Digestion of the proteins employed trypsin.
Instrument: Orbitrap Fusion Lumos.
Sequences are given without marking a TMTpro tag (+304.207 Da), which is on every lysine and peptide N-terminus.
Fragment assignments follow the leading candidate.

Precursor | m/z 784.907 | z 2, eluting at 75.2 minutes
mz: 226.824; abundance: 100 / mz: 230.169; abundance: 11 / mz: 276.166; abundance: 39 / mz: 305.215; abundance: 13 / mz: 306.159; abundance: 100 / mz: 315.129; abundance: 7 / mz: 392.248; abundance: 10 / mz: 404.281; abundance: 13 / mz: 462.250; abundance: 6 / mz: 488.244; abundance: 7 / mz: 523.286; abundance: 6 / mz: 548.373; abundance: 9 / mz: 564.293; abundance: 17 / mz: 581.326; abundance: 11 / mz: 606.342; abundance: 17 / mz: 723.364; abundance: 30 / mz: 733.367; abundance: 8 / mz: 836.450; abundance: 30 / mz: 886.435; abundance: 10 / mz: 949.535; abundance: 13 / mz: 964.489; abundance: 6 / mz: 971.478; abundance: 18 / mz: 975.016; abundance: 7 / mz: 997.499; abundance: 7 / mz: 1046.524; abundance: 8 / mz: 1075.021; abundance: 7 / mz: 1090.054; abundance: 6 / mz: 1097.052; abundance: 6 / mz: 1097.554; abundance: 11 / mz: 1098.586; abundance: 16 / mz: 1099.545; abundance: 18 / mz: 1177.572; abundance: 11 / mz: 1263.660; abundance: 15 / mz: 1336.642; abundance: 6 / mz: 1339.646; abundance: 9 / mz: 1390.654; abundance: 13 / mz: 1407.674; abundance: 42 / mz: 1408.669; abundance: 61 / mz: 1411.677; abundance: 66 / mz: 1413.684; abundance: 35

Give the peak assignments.
306.16 y2; 733.37 y6; 488.24 y8(2+); 1046.52 y9; 1177.57 y10; 392.25 b1; 523.29 b2; 723.36 b4; 836.45 b5; 949.54 b6; 1263.66 b9; 315.13 internal-QAD; 305.22 whole tag

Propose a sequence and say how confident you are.
SMAEIIQADMR
ID confidence: 0.99